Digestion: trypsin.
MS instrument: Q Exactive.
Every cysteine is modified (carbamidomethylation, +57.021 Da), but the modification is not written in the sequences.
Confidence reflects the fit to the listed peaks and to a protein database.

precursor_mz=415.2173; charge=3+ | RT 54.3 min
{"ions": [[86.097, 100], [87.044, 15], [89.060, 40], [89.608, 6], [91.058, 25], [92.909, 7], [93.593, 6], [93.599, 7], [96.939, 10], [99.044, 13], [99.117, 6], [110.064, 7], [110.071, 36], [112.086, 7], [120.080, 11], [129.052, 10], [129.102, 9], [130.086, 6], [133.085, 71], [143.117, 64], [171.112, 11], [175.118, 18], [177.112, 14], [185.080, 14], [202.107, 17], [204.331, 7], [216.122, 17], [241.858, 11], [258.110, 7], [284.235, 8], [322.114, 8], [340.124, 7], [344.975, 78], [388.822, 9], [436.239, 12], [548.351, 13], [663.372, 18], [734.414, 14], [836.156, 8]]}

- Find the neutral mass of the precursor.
  1242.630 Da, obtained as 3 × (m/z − 1.00728).

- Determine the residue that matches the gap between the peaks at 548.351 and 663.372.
  The gap amounts to 115.021; the matching residue is aspartate (D) at residue mass 115.027.

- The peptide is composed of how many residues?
  Its length is 11 residues.

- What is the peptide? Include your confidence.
  1) GLSDHADILFR	0.99

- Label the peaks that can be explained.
  86.097 is Imm-L/I, 110.071 is Imm-H, 112.086 is Imm-R-NH3, 120.080 is Imm-F, 143.117 is a2, 171.112 is b2, 175.118 is y1, 322.114 is int SDH-H2O, 340.124 is int SDH, 436.239 is y7(2+), 548.351 is y4, 663.372 is y5, 734.414 is y6

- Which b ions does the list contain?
  b2.